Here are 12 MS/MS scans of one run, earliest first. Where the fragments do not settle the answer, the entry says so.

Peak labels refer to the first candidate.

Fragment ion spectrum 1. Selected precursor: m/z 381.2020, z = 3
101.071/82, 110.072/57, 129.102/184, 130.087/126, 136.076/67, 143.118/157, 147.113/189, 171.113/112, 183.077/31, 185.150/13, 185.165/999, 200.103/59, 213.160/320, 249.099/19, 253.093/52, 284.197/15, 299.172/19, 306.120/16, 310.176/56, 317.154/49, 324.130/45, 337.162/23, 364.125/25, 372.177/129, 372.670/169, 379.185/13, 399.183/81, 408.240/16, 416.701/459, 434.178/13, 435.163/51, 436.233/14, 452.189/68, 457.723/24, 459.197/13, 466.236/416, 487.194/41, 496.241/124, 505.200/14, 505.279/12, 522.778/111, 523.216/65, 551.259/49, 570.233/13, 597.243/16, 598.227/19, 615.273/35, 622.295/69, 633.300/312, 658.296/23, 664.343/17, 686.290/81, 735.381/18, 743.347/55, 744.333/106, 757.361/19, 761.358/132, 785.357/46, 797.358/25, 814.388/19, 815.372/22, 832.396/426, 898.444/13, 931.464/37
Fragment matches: y1 +K at 147.11, y4 +PFN at 505.28, y1-H2O at 129.10, y1-NH3 at 130.09, imm. Q at 101.07, imm. H at 110.07
Proposed peptide: GKWHQPFNK
Reliability: 85%
Apparently also in the isolation window: VLVAQHDAYK, 3+, precursor 381.88. Ions: b2 at 213.16, y2 at 310.18, y4 at 496.24, y5 at 633.30, y6 at 761.36, y7 at 832.40, y8 at 931.46

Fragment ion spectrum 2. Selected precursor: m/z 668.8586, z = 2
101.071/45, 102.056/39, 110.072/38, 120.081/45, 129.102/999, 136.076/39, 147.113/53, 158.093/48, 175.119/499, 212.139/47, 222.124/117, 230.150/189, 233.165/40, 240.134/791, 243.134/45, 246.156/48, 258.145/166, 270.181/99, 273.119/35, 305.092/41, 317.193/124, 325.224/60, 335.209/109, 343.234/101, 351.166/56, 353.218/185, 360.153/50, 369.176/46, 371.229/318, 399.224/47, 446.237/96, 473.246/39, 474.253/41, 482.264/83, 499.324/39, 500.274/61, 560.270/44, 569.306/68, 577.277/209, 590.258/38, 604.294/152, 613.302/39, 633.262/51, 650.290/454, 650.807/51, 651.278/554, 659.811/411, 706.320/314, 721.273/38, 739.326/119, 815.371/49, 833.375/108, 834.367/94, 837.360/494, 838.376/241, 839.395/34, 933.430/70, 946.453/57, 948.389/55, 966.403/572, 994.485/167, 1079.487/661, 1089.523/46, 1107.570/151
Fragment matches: y1 +K at 147.11, y7 at 739.33, y10 +GVV at 994.49, y11 +I at 1107.57, b2 +TK at 230.15, b3 +I at 343.23, b5 +GV at 499.32, y1-H2O at 129.10, y2-H2O at 258.15, b2-H2O at 212.14, b3-H2O at 325.22, imm. E at 102.06, imm. F at 120.08
Proposed peptide: TKIGVVGGSDFEK
Reliability: 90%
Apparently also in the isolation window: EKLEMEMEAAR, 2+, precursor 668.82. Ions: y1 at 175.12, y2 at 246.16, y3 at 317.19, b3 at 371.23, y4 at 446.24, b4 at 500.27, y5 at 577.28, y6 at 706.32, y7 at 837.36, y8 at 966.40, y9 at 1079.49

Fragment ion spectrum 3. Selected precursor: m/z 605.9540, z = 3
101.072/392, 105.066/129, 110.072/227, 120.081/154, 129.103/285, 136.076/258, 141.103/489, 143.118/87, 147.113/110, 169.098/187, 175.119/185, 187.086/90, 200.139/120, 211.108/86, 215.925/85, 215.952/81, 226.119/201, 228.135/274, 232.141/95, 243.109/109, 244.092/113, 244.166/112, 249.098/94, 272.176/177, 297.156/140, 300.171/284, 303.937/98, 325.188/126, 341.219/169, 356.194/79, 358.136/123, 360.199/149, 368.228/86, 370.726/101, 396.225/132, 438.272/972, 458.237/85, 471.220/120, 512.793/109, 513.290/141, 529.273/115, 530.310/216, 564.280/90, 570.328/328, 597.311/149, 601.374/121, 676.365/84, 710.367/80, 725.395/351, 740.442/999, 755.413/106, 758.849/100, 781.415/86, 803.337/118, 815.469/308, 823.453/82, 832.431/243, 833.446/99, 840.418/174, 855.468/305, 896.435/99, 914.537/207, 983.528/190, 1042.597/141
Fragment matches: y1 +K at 147.11, y4 +SSH at 458.24, y5 +A at 529.27, y7 +PV at 725.40, y8 +D at 840.42, y14^2 at 758.85, b2 +LW at 300.17, y1-H2O at 129.10, a2 at 272.18, imm. Q at 101.07, imm. H at 110.07
Proposed peptide: LWMAAM[Oxidation]QQDPVASSHK
Reliability: 60%
Close rivals: LWM[Oxidation]AAMQQDPVASSHK, probability 25%
Positional isomers that this scan does not fully resolve.
Apparently also in the isolation window: APQVYTIPPPK, 2+, precursor 605.85. Ions: b2 at 169.10, y2 at 244.17, b3 at 297.16, y3 at 341.22, b4 at 396.23, y4 at 438.27, y7 at 815.47, y8 at 914.54, y9 at 1042.60

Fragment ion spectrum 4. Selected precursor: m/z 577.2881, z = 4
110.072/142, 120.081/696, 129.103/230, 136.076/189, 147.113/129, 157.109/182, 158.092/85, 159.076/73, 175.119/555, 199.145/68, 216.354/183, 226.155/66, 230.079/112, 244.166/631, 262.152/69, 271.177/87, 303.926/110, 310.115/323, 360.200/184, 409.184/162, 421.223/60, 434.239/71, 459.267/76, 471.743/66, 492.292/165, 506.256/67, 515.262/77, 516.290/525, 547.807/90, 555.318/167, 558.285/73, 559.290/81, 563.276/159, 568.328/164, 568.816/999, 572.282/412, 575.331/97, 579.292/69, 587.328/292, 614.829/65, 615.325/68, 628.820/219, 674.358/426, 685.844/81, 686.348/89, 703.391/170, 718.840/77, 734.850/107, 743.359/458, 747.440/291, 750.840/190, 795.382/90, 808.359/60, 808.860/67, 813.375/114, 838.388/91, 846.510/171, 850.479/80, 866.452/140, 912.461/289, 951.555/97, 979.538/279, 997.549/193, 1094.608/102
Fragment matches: y1 +R at 175.12, y3 +AN at 360.20, y4 +V at 459.27, y5 +G at 516.29, y6 +A at 587.33, y7 +S at 674.36, b5 at 575.33, b7^2 +HE at 421.22, b8^2 +T at 471.74, b9^2 +S at 515.26, b10^2 +N at 572.28, b11^2 +I at 628.82, b12^2 +N at 685.84, b13^2 +D at 743.36, y1-H2O at 157.11, y1-NH3 at 158.09, b9-H2O^2 at 506.26, b10-H2O^2 at 563.28, b13-NH3^2 at 734.85, imm. H at 110.07, imm. F at 120.08, b12^2 M+1 at 686.35
Proposed peptide: RLTGFHETSNINDFSAGVANR
Reliability: 99%
Apparently also in the isolation window: RFTGLQYLR, 2+, precursor 577.33. Ions: b6 at 703.39, y7 at 850.48, b7 at 866.45, b8 at 979.54, y8 at 997.55

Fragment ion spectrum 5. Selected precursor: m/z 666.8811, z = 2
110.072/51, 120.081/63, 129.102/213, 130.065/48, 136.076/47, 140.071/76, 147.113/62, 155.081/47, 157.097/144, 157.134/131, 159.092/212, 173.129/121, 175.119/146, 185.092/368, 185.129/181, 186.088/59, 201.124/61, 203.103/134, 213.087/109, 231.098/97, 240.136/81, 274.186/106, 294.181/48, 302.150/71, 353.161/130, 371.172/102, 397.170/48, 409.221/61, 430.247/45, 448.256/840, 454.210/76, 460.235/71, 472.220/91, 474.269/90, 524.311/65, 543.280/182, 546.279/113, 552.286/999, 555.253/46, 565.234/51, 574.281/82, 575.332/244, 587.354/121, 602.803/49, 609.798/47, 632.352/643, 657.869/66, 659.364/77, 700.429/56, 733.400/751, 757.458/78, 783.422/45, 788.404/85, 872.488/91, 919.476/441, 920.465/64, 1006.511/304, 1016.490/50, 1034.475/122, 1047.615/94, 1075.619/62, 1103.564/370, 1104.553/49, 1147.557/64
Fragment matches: y1 +K at 147.11, y9 at 1075.62, y1-H2O at 129.10, b2-H2O at 240.14, prec-H2O^2 at 657.87, imm. F at 120.08
Proposed peptide: EKALQFLEQVK
Reliability: 60%
Apparently also in the isolation window: ETPSWTGPGFVR, 2+, precursor 667.33. Ions: y1 at 175.12, b2 at 231.10, y2 at 274.19, y5 at 575.33, y6 at 632.35, y7 at 733.40, y8 at 919.48, y9 at 1006.51, y10 at 1103.56

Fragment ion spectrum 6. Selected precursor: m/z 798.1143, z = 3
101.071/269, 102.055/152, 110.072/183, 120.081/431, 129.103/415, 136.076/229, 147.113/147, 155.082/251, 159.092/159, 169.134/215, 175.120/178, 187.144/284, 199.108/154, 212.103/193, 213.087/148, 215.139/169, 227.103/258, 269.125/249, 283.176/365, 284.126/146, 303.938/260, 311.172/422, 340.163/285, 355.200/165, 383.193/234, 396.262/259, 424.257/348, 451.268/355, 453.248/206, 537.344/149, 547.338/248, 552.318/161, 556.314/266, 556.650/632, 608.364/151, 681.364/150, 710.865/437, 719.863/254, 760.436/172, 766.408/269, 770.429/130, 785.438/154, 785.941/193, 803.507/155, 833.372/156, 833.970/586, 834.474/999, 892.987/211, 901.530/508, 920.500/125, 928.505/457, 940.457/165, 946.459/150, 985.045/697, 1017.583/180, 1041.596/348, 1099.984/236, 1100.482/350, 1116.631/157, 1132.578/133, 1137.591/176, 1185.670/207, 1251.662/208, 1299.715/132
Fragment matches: y1 +R at 175.12, y8 at 1017.58, y10 +PA at 1185.67, y11 +N at 1299.72, y15^2 at 892.99, y16^2 +A at 928.51, y17^2 +L at 985.05, y18^2 +I at 1041.60, b3 +GGP at 212.10, b4 +V at 311.17, b5 +I at 424.26, b6 +L at 537.34, a4 at 283.18, a5 at 396.26, imm. E at 102.06
Proposed peptide: GGPVILADEIKNPAMEKLELVR
Reliability: 90%

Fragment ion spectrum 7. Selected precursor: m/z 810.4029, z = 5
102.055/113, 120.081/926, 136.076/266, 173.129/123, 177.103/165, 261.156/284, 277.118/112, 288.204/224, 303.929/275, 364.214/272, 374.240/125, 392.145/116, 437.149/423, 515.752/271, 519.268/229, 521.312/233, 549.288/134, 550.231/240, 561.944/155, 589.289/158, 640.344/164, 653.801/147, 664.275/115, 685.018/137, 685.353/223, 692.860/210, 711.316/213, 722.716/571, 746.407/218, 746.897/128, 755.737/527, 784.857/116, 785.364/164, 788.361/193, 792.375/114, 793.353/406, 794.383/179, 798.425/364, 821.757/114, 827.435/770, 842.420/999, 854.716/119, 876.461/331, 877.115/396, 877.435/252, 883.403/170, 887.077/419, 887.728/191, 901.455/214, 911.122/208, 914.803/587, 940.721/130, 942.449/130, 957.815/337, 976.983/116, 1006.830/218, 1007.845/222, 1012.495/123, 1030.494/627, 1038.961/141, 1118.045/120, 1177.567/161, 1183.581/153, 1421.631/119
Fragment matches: y2 +LR at 288.20, y6^2 at 364.21, y10^2 at 549.29, y13^2 +SSL at 692.86, y16^2 +PSD at 842.42, y16^3 at 561.94, y19^3 +NRV at 685.02, y20^3 +I at 722.72, y21^3 +V at 755.74, y22^3 +Q at 798.43, y23^3 +S at 827.44, y24^3 +F at 876.46, y25^3 +D at 914.80, y26^3 +E at 957.82, y27^3 +F at 1006.83, b5 at 519.27, b8 +PGD at 788.36, b9 +L at 901.46, b10 +E at 1030.49, b10^2 at 515.75, b11 +F at 1177.57, b11^2 at 589.29, b12^2 +E at 653.80, b13 +D at 1421.63, b13^2 at 711.32, b14^2 +F at 784.86, y12-H2O^2 at 640.34, b10-H2O at 1012.50, b16-H2O^2 at 883.40, int(EF) at 277.12, int(FED) at 392.15, imm. E at 102.06, imm. F at 120.08, y19^3 M+1 at 685.35, b14^2 M+1 at 785.36
Proposed peptide: SGFARPGDLEFEDFSQVINRVPSDSSLGTPDGRPELR
Reliability: 90%

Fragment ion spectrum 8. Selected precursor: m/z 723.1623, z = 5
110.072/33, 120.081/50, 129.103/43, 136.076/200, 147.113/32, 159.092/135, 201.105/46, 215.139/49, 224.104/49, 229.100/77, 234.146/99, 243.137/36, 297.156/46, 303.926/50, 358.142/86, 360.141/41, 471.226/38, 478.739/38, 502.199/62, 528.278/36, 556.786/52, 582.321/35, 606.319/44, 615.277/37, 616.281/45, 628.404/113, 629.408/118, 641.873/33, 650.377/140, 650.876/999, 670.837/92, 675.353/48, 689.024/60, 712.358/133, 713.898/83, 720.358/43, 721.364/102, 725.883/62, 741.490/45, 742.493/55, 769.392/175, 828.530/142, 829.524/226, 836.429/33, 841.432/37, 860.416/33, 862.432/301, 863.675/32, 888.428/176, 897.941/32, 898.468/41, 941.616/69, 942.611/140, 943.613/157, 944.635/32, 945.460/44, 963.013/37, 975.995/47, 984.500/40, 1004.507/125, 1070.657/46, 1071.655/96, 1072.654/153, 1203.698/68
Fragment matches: y11^2 at 675.35, y12^2 +T at 725.88, y13^2 +S at 769.39, y14^2 +W at 862.43, y17^2 +GGI at 976.00, y18^2 +G at 1004.51, b8^2 at 478.74, b9^2 +V at 528.28, b10^2 +G at 556.79, b11^2 +V at 606.32, b12^2 +E at 670.84, b13^2 +T at 721.36, b17^2 at 888.43, b13-H2O^2 at 712.36, imm. H at 110.07, imm. F at 120.08, imm. Y at 136.08, imm. W at 159.09
Proposed peptide: RSQVGYHQVGVETYGGGIWSTWFDRDLTLAGR
Reliability: 90%
Apparently also in the isolation window: GSPMEISLPIALSK, 2+, precursor 721.90. Ions: y1 at 147.11, y2 at 234.15, b5 at 502.20, b6 at 615.28, y6 at 628.40, y7 at 741.49

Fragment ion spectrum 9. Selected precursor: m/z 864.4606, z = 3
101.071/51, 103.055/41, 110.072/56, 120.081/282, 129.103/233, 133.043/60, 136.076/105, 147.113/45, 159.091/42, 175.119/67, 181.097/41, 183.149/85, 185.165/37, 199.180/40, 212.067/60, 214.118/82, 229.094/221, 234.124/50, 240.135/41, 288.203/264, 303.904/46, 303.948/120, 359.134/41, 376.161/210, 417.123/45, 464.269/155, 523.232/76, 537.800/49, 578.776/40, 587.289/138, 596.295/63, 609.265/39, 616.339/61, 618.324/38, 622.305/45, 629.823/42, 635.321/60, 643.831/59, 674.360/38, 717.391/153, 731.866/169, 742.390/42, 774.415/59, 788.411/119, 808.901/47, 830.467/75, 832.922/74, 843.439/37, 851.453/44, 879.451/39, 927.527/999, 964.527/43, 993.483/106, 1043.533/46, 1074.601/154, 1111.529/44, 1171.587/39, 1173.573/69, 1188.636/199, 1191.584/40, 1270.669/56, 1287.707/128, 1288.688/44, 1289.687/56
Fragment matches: y1 +R at 175.12, y2 +L at 288.20, y5 +NVD at 616.34, y6 +T at 717.39, y7 +I at 830.47, y8 +P at 927.53, y8^2 at 464.27, y9 +F at 1074.60, y9^2 at 537.80, y10 +N at 1188.64, y11 +V at 1287.71, b2 +NN at 229.09, b3 +F at 376.16, b4 +F at 523.23, b5 +V at 622.31, b7 +EK at 879.45, b8 +N at 993.48, b10 +PT at 1191.58, b10^2 at 596.30, b14^2 at 832.92, y11-NH3 at 1270.67, b2-NH3 at 212.07, b3-NH3 at 359.13, b10-H2O at 1173.57, b10-H2O^2 at 587.29, b11-H2O^2 at 643.83, int(VN) at 214.12, imm. F at 120.08
Proposed peptide: NNFFVEKNPTIVNFPITNVDLR
Reliability: 99%

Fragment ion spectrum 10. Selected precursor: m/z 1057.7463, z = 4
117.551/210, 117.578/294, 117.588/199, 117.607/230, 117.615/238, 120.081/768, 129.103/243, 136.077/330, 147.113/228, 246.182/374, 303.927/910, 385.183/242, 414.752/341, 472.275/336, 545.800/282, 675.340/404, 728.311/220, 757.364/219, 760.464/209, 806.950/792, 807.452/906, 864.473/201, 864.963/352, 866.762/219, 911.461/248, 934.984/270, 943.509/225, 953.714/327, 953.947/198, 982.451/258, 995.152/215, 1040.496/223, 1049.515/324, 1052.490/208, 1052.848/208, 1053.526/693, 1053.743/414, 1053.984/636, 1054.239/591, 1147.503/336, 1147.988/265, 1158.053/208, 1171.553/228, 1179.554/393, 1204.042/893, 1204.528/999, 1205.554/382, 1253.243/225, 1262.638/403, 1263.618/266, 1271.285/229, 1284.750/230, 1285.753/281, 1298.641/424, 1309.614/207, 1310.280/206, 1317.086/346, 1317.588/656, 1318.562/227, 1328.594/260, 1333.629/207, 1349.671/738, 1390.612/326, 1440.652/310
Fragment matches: y1 +K at 147.11, y2 +V at 246.18, y4 +PE at 472.28, y7^2 +SIR at 414.75, y8 +D at 943.51, y9^2 +F at 545.80, y11 +GD at 1262.64, y12 +S at 1349.67, y12^2 at 675.34, y16^2 at 911.46, y26^3 at 995.15, b21^2 at 1147.50, b22^2 +L at 1204.04, b24^2 +PE at 1317.09, b25^2 +F at 1390.61, y1-H2O at 129.10, imm. F at 120.08, imm. Y at 136.08, b24^2 M+1 at 1317.59
Proposed peptide: AC[Carbamidomethyl]ADGGANHLYDLTEGERESFLPEFVSGDFDSIRPEVK
Reliability: 90%

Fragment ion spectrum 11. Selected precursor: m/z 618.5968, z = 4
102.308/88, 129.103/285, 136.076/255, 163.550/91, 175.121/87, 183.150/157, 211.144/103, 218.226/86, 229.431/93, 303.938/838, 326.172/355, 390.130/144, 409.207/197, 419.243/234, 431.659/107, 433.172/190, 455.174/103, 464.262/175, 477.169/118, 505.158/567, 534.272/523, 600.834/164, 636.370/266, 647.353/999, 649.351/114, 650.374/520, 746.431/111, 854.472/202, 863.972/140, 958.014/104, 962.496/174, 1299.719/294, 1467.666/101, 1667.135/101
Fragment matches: y1 +R at 175.12, y3 +ML at 419.24, y4 +D at 534.27, y5 +L at 647.35, y6 +V at 746.43, y8 +DT at 962.50, b11^2 at 600.83, b12 +V at 1299.72, b12^2 at 650.37, b16-H2O^2 at 854.47, int(PL-CO) at 183.15, int(PL) at 211.14, int(PLD) at 326.17
Proposed peptide: KLSAIMEKGELVPLDTVLDMLR
Reliability: 90%

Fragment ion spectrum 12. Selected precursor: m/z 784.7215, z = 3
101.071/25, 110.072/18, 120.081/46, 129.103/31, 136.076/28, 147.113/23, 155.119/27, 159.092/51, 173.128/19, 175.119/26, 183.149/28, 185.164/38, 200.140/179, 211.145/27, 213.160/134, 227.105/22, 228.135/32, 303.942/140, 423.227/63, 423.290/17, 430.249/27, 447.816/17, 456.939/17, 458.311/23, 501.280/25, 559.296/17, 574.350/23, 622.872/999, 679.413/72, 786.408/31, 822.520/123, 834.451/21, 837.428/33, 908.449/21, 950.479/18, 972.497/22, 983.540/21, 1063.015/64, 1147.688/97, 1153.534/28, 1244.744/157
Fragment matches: y1 +K at 147.11, y3 +PW at 430.25, y4 +A at 501.28, y7 +GLD at 786.41, y8 +W at 972.50, y17^2 at 1063.02, b2 +NI at 228.14, y1-H2O at 129.10, a2 at 200.14, imm. H at 110.07, imm. F at 120.08, imm. W at 159.09
Proposed peptide: NIPEWDHLDFIWGLDAPWK
Reliability: 90%

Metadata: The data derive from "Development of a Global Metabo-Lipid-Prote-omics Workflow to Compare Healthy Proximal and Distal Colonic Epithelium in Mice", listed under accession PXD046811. The sample derives from Mus musculus. The sample: genotype: wild type; health: healthy. Proteolysis was carried out with trypsin. The peptide ions were fragmented by HCD; the mass spectrometer was Q Exactive HF-X.